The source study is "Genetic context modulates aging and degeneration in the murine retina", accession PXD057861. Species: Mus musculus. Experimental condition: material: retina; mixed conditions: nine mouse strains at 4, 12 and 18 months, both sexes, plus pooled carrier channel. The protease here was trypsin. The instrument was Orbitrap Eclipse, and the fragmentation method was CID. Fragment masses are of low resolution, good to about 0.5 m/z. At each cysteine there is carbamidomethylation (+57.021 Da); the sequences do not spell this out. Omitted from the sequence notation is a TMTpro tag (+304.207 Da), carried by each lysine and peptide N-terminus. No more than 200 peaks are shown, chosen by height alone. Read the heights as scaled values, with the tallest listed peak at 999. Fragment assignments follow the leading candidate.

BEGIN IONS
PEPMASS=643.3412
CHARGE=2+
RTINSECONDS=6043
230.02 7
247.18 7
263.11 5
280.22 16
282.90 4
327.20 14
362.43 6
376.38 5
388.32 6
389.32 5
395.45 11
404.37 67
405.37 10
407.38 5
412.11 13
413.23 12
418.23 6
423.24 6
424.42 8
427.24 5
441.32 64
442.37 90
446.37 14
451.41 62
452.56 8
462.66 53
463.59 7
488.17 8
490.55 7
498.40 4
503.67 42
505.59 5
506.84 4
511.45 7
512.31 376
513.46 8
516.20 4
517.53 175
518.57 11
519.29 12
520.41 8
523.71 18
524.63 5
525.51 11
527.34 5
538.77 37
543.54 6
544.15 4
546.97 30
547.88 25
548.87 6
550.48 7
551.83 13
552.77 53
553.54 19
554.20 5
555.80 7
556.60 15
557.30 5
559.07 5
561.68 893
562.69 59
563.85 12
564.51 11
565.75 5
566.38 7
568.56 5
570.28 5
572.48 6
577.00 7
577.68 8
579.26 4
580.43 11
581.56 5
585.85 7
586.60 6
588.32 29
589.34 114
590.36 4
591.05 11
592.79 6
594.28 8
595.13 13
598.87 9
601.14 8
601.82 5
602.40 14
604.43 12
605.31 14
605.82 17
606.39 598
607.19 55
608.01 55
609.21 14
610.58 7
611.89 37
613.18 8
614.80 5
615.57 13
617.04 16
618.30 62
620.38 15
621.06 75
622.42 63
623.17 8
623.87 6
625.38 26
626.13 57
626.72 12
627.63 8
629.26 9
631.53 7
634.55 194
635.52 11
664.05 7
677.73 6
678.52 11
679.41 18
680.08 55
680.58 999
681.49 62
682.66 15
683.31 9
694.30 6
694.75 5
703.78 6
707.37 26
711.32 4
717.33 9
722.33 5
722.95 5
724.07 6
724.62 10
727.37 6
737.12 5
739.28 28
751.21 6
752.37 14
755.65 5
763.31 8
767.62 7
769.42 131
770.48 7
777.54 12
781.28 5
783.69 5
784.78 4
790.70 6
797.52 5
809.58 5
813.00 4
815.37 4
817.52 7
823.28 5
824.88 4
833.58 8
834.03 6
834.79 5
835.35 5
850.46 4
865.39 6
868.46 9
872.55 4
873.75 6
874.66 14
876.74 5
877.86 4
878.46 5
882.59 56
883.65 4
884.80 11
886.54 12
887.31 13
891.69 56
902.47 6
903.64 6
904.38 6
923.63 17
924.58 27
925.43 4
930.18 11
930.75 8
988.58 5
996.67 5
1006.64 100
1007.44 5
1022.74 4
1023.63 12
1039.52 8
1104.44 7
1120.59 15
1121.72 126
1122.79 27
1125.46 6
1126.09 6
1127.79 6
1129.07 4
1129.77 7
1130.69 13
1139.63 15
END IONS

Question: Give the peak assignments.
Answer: 606.39 -> y5 | 769.42 -> y6 +Y | 882.59 -> y7 +L | 404.37 -> b1 +V | 517.53 -> b2 +L | 680.58 -> b3 +Y | 891.69 -> b5 +PN | 1006.64 -> b6 +D | 588.32 -> y5-H2O | 589.34 -> y5-NH3 | 634.55 -> prec-H2O++ | 405.37 -> b1 iso1 | 518.57 -> b2 iso1 | 590.36 -> y5-NH3 iso1 | 607.19 -> y5 iso1 | 681.49 -> b3 iso1 | 770.48 -> y6 iso1 | 883.65 -> y7 iso1

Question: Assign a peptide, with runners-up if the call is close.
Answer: VLYPNDNF
Est. probability: 0.99